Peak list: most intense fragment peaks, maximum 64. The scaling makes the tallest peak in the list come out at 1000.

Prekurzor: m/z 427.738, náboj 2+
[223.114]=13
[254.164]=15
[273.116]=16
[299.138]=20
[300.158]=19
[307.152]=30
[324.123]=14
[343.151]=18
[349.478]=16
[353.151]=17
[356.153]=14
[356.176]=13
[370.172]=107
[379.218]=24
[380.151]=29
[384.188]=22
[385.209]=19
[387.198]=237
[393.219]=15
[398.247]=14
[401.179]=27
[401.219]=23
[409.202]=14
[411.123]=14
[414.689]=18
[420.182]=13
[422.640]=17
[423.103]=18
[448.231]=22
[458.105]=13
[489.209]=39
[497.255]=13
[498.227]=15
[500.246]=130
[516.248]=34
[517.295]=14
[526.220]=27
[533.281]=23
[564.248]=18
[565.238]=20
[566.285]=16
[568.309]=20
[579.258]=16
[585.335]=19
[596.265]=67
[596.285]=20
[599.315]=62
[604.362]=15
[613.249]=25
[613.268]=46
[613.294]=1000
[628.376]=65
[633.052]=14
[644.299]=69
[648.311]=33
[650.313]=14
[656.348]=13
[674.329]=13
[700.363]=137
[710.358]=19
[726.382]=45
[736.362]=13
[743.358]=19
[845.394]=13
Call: KIPEPDR
Estimated confidence: 95%
Chemical formula: C37H63N11O12 | Theoretical neutral mass: 853.4658 Da | Share of listed intensity explained: 52% | Bonds covered: 4 of 6 | Protein's organism: Caulobacter vibrioides | Order not fixed by the main ion series: P5-R7
Ion assignments: 273.116 is y2-17, 307.152 is y5(2+), 370.172 is y3-17, 387.198 is y3, 498.227 is y4-18, 516.248 is y4, 596.265 is y5-17, 613.294 is y5, 726.382 is y6

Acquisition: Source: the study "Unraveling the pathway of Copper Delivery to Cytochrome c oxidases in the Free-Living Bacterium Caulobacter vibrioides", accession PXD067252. The sample under study is from Caulobacter vibrioides NA1000. Conditions of this sample: strain: NA1000; material: whole cells. The peptides come from proteins digested with trypsin. Source instrument: timsTOF Pro.